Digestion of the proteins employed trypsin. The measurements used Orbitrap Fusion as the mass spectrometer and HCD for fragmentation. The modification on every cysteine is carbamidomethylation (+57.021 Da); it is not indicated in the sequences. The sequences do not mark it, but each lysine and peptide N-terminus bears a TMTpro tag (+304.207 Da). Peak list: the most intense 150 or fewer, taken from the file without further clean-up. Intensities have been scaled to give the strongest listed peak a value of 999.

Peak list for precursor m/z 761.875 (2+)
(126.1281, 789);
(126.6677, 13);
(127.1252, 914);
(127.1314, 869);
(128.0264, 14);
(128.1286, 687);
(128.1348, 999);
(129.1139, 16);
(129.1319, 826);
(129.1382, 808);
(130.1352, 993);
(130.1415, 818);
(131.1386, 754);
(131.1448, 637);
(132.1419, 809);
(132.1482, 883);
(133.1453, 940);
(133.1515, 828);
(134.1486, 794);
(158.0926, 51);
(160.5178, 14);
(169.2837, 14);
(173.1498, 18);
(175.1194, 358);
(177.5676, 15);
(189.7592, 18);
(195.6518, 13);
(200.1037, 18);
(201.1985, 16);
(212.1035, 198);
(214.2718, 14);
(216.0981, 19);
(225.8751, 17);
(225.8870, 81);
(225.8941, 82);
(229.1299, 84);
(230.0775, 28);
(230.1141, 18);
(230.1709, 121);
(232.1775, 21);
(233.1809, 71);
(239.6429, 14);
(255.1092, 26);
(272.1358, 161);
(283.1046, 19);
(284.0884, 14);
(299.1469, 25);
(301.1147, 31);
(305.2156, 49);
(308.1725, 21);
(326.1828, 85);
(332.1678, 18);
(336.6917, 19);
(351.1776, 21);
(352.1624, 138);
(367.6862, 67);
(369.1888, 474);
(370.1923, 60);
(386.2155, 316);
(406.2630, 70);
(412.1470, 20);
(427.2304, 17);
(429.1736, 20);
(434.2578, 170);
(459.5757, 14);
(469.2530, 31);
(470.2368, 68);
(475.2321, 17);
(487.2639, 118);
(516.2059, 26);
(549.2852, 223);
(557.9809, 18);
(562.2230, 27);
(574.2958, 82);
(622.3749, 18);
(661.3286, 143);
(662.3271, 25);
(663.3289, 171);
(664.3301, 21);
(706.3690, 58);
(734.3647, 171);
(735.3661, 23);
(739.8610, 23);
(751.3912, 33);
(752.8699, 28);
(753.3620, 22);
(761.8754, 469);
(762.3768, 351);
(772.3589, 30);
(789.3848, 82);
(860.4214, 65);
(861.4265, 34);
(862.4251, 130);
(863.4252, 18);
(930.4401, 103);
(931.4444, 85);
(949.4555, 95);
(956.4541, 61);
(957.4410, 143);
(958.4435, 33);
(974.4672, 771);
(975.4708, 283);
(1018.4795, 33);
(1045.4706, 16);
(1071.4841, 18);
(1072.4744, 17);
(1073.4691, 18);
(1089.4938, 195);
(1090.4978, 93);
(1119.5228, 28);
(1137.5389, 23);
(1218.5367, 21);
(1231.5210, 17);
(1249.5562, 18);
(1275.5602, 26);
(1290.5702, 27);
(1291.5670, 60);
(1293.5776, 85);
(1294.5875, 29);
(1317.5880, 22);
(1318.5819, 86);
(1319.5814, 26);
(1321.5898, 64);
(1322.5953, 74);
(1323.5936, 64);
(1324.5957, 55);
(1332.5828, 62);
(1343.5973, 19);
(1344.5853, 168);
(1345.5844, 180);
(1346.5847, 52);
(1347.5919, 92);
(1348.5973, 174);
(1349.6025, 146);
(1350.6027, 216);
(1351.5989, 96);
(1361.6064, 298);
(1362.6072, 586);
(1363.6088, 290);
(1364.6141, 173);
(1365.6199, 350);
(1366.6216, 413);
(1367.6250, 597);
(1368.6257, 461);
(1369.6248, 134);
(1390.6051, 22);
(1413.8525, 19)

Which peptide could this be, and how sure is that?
{"EDNAQSSTPNR": "99%"}

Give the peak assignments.
175.1194,y1
386.2155,y3
487.2639,y4
574.2958,y5
661.3286,y6
789.3848,y7
860.4214,y8
974.4672,y9
1089.4938,y10
434.2578,b1
549.2852,b2
663.3289,b3
734.3647,b4
862.4251,b5
949.4555,b6
1137.5389,b8
158.0926,y1-NH3
272.1358,y2-NH3
369.1888,y3-NH3
469.2530,y4-H2O
470.2368,y4-NH3
772.3589,y7-NH3
956.4541,y9-H2O
957.4410,y9-NH3
1071.4841,y10-H2O
1072.4744,y10-NH3
1018.4795,b7-H2O
1119.5228,b8-H2O
406.2630,a1
706.3690,a4
752.8699,prec-H2O^2+
753.3620,prec-NH3^2+
761.8754,prec^2+
200.1037,internal AQ
212.1035,internal PN
216.0981,internal QS
230.0775,internal DN
301.1147,internal DNA
429.1736,internal DNAQ
129.1139,immonium R
305.2156,cleaved tag
126.1281,tag reporter
127.1252,tag reporter
127.1314,tag reporter
128.1286,tag reporter
128.1348,tag reporter
129.1319,tag reporter
129.1382,tag reporter
130.1352,tag reporter
130.1415,tag reporter
131.1386,tag reporter
131.1448,tag reporter
132.1419,tag reporter
132.1482,tag reporter
133.1453,tag reporter
133.1515,tag reporter
134.1486,tag reporter
370.1923,y3-NH3 iso1
662.3271,y6 iso1
664.3301,b3 iso1
735.3661,b4 iso1
762.3768,prec^2+ iso1
861.4265,y8 iso1
863.4252,b5 iso1
958.4435,y9-NH3 iso1
975.4708,y9 iso1
1073.4691,y10-NH3 iso1
1090.4978,y10 iso1